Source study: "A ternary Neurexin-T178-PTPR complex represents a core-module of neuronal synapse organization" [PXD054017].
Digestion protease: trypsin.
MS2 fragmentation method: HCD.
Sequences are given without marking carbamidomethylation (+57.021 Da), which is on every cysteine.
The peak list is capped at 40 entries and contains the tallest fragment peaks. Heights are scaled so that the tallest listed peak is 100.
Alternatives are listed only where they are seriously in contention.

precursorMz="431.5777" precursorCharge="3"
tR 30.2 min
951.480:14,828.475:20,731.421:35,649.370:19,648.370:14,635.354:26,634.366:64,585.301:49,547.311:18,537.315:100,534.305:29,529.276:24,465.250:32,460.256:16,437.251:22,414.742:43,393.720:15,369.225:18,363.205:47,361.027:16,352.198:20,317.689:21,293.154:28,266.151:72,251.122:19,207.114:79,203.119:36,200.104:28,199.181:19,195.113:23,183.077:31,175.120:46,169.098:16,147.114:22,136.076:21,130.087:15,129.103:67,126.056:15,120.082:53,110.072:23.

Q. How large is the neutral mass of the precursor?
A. (m/z − 1.00728) × 3 = 1291.711 Da.

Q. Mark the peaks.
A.
mz,ion
537.315,y5
266.151,internal PPA
634.366,y6
363.205,internal PPAP
175.120,y1
414.742,y8^2
731.421,y7
465.250,b5
183.077,b2-17
200.104,b2
437.251,a5
317.689,y6^2
828.475,y8
352.198,y3-17
369.225,y3
547.311,y11^2
460.256,internal PPAPP

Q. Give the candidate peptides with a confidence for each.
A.
- AQPPAPPPPAPPR - secure, 99%

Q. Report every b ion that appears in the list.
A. b2 and b5.